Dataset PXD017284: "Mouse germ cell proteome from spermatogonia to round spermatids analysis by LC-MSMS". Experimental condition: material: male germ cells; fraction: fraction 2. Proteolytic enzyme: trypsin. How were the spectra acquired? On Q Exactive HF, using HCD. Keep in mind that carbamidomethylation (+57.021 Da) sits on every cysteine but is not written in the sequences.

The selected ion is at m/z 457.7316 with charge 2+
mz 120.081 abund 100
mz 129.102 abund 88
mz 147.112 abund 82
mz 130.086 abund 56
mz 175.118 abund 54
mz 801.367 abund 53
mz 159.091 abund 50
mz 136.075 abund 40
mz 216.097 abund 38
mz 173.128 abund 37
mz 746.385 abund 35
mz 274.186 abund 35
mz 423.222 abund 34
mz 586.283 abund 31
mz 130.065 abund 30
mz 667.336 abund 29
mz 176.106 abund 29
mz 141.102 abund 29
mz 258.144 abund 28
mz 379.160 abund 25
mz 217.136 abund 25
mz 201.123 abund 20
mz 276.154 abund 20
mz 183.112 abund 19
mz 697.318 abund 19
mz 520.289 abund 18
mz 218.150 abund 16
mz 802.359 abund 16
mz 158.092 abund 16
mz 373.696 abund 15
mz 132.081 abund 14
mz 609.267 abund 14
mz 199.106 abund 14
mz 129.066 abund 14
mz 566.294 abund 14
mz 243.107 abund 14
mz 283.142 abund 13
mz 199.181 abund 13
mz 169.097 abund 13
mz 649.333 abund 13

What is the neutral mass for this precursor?
913.449 Da; that is (m/z − 1.00728) times 2.

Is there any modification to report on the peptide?
Modifications to report: none.

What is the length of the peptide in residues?
7 residues.

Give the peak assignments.
mz,ion
120.081,immonium F
129.102,y1-H2O
130.086,y1-NH3
136.075,immonium Y
147.112,y1
173.128,a2
183.112,b2-H2O
201.123,b2
216.097,SQ internal
258.144,y2-H2O
276.154,y2
379.160,SQY internal
423.222,y3
586.283,y4
697.318,y5-NH3
801.367,y6

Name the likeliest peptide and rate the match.
LSQYFEK
Chance of being right: 99%
Other possibilities: n/a

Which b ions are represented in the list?
b2.

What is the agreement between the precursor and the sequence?
Expected m/z 457.7345; deviation -6.4 ppm.

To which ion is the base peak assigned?
The peak at m/z 120.081 is the ion immonium F, which here means the immonium ion of phenylalanine.

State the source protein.
MKIAA4127 protein (Bltp3a, Q570Z6), residues 389 to 395.